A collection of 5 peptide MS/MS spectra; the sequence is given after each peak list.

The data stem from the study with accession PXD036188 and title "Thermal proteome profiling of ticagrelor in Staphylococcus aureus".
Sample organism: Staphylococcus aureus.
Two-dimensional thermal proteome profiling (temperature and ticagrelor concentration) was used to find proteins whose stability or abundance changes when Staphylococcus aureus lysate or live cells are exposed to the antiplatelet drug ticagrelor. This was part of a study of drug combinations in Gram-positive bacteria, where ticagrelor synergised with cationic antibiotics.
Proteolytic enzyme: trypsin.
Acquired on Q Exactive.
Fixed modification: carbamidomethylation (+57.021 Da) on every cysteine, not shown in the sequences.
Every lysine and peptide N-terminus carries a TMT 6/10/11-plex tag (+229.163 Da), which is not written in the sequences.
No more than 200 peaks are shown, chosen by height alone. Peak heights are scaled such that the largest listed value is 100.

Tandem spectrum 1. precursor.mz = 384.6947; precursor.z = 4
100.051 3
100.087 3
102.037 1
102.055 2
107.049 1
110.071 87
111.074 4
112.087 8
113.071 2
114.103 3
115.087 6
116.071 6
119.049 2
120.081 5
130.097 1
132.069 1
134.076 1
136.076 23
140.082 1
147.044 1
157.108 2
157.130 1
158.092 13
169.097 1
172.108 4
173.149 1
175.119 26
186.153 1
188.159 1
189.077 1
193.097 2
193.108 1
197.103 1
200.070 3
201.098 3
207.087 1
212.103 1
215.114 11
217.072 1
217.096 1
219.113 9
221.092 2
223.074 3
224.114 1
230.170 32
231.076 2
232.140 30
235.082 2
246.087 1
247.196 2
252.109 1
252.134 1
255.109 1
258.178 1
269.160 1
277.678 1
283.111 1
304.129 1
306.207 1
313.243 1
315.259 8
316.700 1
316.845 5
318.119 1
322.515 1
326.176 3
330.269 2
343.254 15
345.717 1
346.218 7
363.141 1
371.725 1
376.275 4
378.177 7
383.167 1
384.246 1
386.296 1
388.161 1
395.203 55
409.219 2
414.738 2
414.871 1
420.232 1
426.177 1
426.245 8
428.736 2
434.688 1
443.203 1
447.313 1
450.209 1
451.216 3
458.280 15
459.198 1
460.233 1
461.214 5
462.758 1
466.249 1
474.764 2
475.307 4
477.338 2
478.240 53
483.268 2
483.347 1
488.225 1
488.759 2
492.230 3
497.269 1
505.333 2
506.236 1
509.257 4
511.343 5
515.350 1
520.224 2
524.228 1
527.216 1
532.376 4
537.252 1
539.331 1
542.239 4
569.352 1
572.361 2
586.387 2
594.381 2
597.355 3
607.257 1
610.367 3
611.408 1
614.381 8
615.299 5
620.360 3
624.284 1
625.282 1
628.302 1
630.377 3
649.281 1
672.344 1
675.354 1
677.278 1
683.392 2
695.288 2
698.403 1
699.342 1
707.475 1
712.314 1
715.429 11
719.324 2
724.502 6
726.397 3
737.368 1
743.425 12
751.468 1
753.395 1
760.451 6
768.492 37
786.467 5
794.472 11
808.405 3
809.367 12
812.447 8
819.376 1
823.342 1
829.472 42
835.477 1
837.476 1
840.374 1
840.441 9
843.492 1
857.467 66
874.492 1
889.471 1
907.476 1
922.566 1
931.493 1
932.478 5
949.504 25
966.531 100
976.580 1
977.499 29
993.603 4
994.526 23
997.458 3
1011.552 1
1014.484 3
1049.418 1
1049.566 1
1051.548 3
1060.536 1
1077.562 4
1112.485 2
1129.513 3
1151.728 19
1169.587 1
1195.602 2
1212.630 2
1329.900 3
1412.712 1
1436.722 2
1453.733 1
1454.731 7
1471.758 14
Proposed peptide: IDRENHM[+15.9949]YGR
Reliability: 0.99
Elemental formula: C61[13C]4H103N20[15N]O20S | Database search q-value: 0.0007 | Protein: Conserved virulence factor B (cvfB, Q99U93) | Protein positions: 129-138 | Precursor neutral mass: 1534.750 Da | Order taken from the database: none
Assignments: [(102.055, "imm. E"), (110.071, "imm. H"), (111.074, "imm. H 13C"), (112.087, "imm. R-NH3"), (136.076, "imm. Y"), (157.108, "y1-H2O"), (158.092, "y1-NH3"), (175.119, "y1"), (193.097, "int(YG-CO)"), (215.114, "y2-NH3"), (221.092, "int(YG)"), (224.114, "int(NH-CO)"), (230.170, "cleaved tag"), (232.140, "y2"), (252.109, "int(NH)"), (315.259, "a1"), (343.254, "b1"), (378.177, "y3-NH3"), (395.203, "y3"), (420.232, "b5-H2O++"), (458.280, "b2"), (478.240, "y4-CH4SO"), (488.759, "b6-H2O++"), (524.228, "y4-H2O"), (537.252, "int(RENH)"), (542.239, "y4"), (586.387, "a3"), (597.355, "b3-NH3"), (614.381, "b3"), (615.299, "y5-CH4SO"), (715.429, "a4"), (726.397, "b4-NH3"), (743.425, "b4"), (829.472, "a5"), (840.441, "b5-NH3"), (857.467, "b5"), (966.531, "a6"), (977.499, "b6-NH3"), (994.526, "b6"), (1014.484, "y8-CH4SO"), (1077.562, "b7-CH4SO"), (1129.513, "y9-CH4SO")]

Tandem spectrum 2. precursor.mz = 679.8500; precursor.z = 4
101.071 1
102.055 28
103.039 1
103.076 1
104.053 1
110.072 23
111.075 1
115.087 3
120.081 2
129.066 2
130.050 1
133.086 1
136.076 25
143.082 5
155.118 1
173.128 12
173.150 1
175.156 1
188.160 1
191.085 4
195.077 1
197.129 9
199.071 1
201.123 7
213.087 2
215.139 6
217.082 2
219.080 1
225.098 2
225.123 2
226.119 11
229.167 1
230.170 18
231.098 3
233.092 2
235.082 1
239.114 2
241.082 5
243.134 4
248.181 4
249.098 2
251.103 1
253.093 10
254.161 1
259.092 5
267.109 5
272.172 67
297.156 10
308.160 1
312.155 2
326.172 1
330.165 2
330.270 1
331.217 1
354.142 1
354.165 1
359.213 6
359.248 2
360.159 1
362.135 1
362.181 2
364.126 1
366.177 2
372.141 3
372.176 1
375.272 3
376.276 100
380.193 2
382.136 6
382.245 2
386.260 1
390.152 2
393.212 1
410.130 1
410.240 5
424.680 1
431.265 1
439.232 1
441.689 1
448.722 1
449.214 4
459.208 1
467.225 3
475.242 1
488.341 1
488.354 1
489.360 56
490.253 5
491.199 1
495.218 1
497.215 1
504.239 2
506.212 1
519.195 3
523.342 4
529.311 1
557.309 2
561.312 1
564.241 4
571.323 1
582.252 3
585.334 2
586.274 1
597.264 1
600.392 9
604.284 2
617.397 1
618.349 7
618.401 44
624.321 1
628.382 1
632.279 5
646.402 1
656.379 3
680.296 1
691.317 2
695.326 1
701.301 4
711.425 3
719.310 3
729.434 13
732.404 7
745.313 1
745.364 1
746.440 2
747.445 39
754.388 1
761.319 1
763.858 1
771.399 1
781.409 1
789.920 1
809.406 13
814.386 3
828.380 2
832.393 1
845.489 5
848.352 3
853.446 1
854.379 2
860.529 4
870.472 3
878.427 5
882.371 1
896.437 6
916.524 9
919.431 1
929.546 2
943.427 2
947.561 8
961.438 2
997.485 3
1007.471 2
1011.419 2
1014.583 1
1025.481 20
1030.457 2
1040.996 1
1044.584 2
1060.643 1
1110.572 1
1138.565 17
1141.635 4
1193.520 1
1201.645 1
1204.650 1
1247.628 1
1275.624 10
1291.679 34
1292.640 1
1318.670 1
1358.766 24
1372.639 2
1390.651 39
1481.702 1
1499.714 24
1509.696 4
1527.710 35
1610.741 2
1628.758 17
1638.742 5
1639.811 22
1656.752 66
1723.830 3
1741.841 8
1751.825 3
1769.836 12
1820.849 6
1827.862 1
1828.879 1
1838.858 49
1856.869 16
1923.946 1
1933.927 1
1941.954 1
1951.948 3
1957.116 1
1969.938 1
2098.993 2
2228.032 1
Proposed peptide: EMGVYSELHDHEISIEEIK
Reliability: 0.99
Elemental formula: C114[13C]8H192N26[15N]2O39S | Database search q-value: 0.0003 | Protein: GMP synthase [glutamine-hydrolyzing] (guaA, P64296) | Protein positions: 29-47 | Precursor neutral mass: 2715.371 Da | Order taken from the database: G3-Y5
Assignments: [(102.055, "imm. E"), (104.053, "imm. M"), (110.072, "imm. H"), (111.075, "imm. H 13C"), (136.076, "imm. Y"), (173.128, "int(IS-CO)"), (199.071, "int(SE-H2O)"), (201.123, "int(IS)"), (215.139, "int(EL-CO)"), (217.082, "int(SE)"), (225.098, "int(HD-CO)"), (225.123, "int(EL-H2O)"), (230.170, "cleaved tag"), (231.098, "int(EE-CO)"), (233.092, "int(YS-H2O)"), (239.114, "int(HE-CO)"), (241.082, "int(EE-H2O)"), (243.134, "int(EL)"), (249.098, "int(HE-H2O)"), (251.103, "int(YS)"), (253.093, "int(HD)"), (259.092, "int(EE)"), (267.109, "int(HE)"), (312.155, "int(SEL-H2O)"), (330.165, "int(SEL)"), (331.217, "a1"), (354.165, "int(IEE-H2O)"), (359.213, "b1"), (359.248, "y1-NH3"), (362.181, "int(ELH-H2O)"), (364.126, "int(DHE-H2O)"), (366.177, "int(LHD)"), (372.176, "int(IEE)"), (376.276, "y1"), (380.193, "int(ELH)"), (382.136, "int(DHE)"), (390.152, "int(HDH)"), (459.208, "int(SIEE)"), (467.225, "int(SELH)"), (489.360, "y2"), (490.253, "b2"), (495.218, "int(ELHD)"), (519.195, "int(HDHE)"), (600.392, "y3-H2O"), (618.401, "y3"), (729.434, "y4-H2O"), (747.445, "y4"), (781.409, "y11-NH3++"), (789.920, "y11++"), (809.406, "b5"), (860.529, "y5"), (878.427, "b6-H2O"), (896.437, "b6"), (929.546, "y6-H2O"), (947.561, "y6"), (997.485, "a7"), (1007.471, "b7-H2O"), (1025.481, "b7"), (1040.996, "b16-H2O++"), (1060.643, "y7"), (1110.572, "a8"), (1138.565, "b8"), (1247.628, "a9"), (1275.624, "b9"), (1372.639, "b10-H2O"), (1390.651, "b10"), (1499.714, "a11"), (1509.696, "b11-H2O"), (1527.710, "b11"), (1628.758, "a12"), (1638.742, "b12-H2O"), (1656.752, "b12"), (1741.841, "a13"), (1751.825, "b13-H2O"), (1769.836, "b13"), (1828.879, "a14"), (1838.858, "b14-H2O"), (1856.869, "b14"), (1941.954, "a15"), (1951.948, "b15-H2O"), (1969.938, "b15"), (2098.993, "b16"), (2228.032, "b17")]

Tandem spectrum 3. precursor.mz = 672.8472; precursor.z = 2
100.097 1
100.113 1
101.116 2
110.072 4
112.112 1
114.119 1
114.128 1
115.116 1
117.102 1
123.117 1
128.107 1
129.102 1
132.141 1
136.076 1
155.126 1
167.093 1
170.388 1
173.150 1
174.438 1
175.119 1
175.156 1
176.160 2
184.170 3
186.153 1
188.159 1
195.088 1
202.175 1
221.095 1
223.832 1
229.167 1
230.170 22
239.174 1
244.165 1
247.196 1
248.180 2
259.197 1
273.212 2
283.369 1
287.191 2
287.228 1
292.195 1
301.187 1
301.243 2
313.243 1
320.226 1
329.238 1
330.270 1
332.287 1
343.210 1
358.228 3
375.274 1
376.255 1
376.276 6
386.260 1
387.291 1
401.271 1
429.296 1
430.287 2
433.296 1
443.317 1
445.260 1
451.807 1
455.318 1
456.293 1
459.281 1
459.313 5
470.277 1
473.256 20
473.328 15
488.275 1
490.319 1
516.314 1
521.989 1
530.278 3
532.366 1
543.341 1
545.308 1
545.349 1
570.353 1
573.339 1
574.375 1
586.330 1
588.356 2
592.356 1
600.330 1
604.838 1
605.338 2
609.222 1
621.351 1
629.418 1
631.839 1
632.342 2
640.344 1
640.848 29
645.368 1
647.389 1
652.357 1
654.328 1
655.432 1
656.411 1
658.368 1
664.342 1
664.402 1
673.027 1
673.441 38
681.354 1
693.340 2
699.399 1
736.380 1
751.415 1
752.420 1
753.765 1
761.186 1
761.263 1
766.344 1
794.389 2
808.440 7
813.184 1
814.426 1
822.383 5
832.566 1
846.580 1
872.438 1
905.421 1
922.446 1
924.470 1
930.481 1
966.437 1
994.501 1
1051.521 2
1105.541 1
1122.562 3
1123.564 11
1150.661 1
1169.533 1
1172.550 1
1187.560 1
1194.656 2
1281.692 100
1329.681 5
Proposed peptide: GADGYEM[+15.9949]K
Reliability: 0.90
Elemental formula: C52[13C]8H95N11[15N]2O19S | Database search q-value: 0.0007 | Precursor neutral mass: 1343.680 Da | Order taken from the database: none
Assignments: [(136.076, "imm. Y"), (230.170, "cleaved tag"), (259.197, "a1"), (287.191, "b1"), (358.228, "b2"), (376.276, "y1"), (445.260, "a3"), (459.313, "y2-CH4SO"), (473.256, "b3"), (530.278, "b4"), (588.356, "y3-CH4SO"), (640.848, "p-CH4SO++"), (652.357, "y3"), (693.340, "b5"), (751.415, "y4-CH4SO"), (794.389, "a6"), (808.440, "y5-CH4SO"), (822.383, "b6"), (872.438, "y5"), (905.421, "b7-CH4SO"), (994.501, "y7-CH4SO")]

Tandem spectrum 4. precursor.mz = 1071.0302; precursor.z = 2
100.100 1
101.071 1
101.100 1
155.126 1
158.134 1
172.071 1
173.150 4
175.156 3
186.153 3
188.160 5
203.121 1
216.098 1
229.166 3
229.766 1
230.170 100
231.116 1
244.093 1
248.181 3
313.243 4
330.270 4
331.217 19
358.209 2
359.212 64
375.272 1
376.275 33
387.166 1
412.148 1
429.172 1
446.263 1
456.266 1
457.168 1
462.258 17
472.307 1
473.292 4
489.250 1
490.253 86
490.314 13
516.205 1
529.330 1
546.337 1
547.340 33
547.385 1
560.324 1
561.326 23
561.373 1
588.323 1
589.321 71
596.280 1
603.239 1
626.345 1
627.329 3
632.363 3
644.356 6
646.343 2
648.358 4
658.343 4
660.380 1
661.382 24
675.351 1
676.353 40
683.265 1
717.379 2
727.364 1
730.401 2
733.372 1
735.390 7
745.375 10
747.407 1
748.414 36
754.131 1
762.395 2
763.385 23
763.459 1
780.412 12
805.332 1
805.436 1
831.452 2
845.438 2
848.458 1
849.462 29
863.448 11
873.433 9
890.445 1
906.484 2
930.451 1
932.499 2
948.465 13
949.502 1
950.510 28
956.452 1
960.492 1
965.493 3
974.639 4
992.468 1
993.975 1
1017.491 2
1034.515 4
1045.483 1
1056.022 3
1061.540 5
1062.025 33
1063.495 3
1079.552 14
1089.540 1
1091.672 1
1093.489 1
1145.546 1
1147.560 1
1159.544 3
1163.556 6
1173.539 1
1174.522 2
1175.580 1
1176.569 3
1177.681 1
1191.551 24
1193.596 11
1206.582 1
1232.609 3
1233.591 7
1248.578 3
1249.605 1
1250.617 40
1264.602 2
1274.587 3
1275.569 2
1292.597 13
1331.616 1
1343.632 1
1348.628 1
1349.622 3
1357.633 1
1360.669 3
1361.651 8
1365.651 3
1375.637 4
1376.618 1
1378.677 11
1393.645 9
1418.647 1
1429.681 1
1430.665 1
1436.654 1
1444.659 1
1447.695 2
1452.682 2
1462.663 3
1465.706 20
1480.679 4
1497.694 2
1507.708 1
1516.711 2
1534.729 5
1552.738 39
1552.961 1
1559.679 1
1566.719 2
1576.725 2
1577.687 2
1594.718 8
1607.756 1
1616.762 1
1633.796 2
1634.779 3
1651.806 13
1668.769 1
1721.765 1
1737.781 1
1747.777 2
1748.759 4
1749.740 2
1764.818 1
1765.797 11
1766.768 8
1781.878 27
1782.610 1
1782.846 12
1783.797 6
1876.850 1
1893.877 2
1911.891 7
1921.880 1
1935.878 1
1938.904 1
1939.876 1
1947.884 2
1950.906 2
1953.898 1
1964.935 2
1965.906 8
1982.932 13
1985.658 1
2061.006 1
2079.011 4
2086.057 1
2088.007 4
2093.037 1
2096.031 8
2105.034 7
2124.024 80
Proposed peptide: EMVSSQGNETTSNGNK
Reliability: 0.99
Elemental formula: C80[13C]8H147N23[15N]2O34S | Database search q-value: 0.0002 | Protein: Serine-aspartate repeat-containing protein D (sdrD, Q99W47) | Protein positions: 94-109 | Precursor neutral mass: 2140.046 Da | Order taken from the database: none
Assignments: [(101.071, "imm. Q"), (172.071, "int(GN)"), (203.121, "int(MV-CO)"), (216.098, "int(SQ)"), (230.170, "cleaved tag"), (231.116, "int(MV)"), (244.093, "int(NE)"), (331.217, "a1"), (359.212, "b1"), (376.275, "y1"), (429.172, "int(QGNE)"), (462.258, "a2"), (472.307, "y2-H2O"), (473.292, "y2-NH3"), (490.253, "b2"), (490.314, "y2"), (529.330, "y3-H2O"), (547.340, "y3"), (561.326, "a3"), (589.321, "b3"), (644.356, "y4-NH3"), (648.358, "a4"), (658.343, "b4-H2O"), (661.382, "y4"), (676.353, "b4"), (730.401, "y5-H2O"), (735.390, "a5"), (745.375, "b5-H2O"), (748.414, "y5"), (763.385, "b5"), (831.452, "y6-H2O"), (849.462, "y6"), (873.433, "b6-H2O"), (930.451, "b7-H2O"), (932.499, "y7-H2O"), (948.465, "b7"), (950.510, "y7"), (1045.483, "b8-NH3"), (1061.540, "y8-H2O"), (1062.025, "p-H2O++"), (1079.552, "y8"), (1163.556, "a9"), (1173.539, "b9-H2O"), (1174.522, "b9-NH3"), (1175.580, "y9-H2O"), (1176.569, "y9-NH3"), (1191.551, "b9"), (1193.596, "y9"), (1232.609, "y10-H2O"), (1233.591, "y10-NH3"), (1250.617, "y10"), (1264.602, "a10"), (1274.587, "b10-H2O"), (1275.569, "b10-NH3"), (1292.597, "b10"), (1360.669, "y11-H2O"), (1361.651, "y11-NH3"), (1365.651, "a11"), (1375.637, "b11-H2O"), (1376.618, "b11-NH3"), (1378.677, "y11"), (1393.645, "b11"), (1447.695, "y12-H2O"), (1452.682, "a12"), (1462.663, "b12-H2O"), (1465.706, "y12"), (1480.679, "b12"), (1534.729, "y13-H2O"), (1552.738, "y13"), (1566.719, "a13"), (1577.687, "b13-NH3"), (1594.718, "b13"), (1633.796, "y14-H2O"), (1634.779, "y14-NH3"), (1651.806, "y14"), (1737.781, "a15"), (1747.777, "b15-H2O"), (1748.759, "b15-NH3"), (1765.797, "b15"), (1782.846, "y15")]

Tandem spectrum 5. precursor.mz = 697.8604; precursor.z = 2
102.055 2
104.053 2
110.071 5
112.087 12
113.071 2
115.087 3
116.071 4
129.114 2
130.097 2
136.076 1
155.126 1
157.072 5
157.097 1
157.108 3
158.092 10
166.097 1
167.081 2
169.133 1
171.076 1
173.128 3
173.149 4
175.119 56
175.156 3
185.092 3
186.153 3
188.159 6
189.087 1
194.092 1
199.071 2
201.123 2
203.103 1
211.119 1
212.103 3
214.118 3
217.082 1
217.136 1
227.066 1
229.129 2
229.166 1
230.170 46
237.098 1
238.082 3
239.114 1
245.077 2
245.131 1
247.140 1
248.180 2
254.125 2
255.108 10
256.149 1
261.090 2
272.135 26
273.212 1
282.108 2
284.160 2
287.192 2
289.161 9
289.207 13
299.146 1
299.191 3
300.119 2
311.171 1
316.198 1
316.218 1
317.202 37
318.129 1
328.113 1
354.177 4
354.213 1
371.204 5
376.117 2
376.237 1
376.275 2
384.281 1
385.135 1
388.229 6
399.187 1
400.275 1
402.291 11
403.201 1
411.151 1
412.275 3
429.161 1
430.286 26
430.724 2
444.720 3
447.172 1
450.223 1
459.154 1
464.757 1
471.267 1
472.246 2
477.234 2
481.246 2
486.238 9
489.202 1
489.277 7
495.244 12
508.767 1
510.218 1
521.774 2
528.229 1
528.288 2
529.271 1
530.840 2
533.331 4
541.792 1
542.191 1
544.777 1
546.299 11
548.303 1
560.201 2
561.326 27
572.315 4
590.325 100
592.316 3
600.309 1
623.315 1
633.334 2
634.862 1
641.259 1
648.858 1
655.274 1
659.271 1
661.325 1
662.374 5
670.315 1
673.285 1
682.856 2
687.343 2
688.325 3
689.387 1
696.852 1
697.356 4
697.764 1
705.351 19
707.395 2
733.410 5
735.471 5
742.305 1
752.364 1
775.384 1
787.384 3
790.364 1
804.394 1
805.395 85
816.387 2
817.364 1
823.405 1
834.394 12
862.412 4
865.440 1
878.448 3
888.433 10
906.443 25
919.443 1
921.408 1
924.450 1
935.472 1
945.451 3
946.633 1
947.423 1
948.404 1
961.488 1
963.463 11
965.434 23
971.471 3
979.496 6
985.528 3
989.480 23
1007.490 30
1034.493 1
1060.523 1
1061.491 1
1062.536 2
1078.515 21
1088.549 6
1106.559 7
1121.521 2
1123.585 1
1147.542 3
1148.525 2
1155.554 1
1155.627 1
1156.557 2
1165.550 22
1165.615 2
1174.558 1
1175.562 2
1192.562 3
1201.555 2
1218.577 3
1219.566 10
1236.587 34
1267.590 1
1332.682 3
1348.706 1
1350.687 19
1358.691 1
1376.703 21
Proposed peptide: SLMEDTTVNR
Reliability: 0.99
Elemental formula: C54[13C]4H100N15[15N]O21S | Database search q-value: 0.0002 | Precursor neutral mass: 1393.706 Da | Order taken from the database: none
Assignments: [(102.055, "imm. E"), (104.053, "imm. M"), (112.087, "imm. R-NH3"), (129.114, "imm. R"), (157.108, "y1-H2O"), (158.092, "y1-NH3"), (173.128, "int(TV-CO)"), (175.119, "y1"), (185.092, "int(TT-H2O)"), (189.087, "int(DT-CO)"), (199.071, "int(DT-H2O)"), (201.123, "int(TV)"), (203.103, "int(TT)"), (214.118, "int(VN)"), (217.082, "int(DT)"), (217.136, "int(LM-CO)"), (227.066, "int(ED-H2O)"), (230.170, "cleaved tag"), (245.077, "int(ED)"), (245.131, "int(LM)"), (261.090, "int(ME)"), (272.135, "y2-NH3"), (289.161, "y2"), (289.207, "a1"), (300.119, "int(DTT-H2O)"), (317.202, "b1"), (318.129, "int(DTT)"), (371.204, "y3-NH3"), (376.117, "int(MED)"), (388.229, "y3"), (402.291, "a2"), (412.275, "b2-H2O"), (430.286, "b2"), (447.172, "int(EDTT)"), (471.267, "y4-H2O"), (472.246, "y4-NH3"), (489.202, "int(LMED)"), (489.277, "y4"), (533.331, "a3"), (561.326, "b3"), (572.315, "y5-H2O"), (590.325, "y5"), (687.343, "y6-H2O"), (688.325, "y6-NH3"), (705.351, "y6"), (787.384, "b5-H2O"), (805.395, "b5"), (816.387, "y7-H2O"), (817.364, "y7-NH3"), (834.394, "y7"), (878.448, "a6"), (888.433, "b6-H2O"), (906.443, "b6"), (947.423, "y8-H2O"), (948.404, "y8-NH3"), (965.434, "y8"), (979.496, "a7"), (989.480, "b7-H2O"), (1007.490, "b7"), (1061.491, "y9-NH3"), (1078.515, "y9"), (1088.549, "b8-H2O"), (1106.559, "b8")]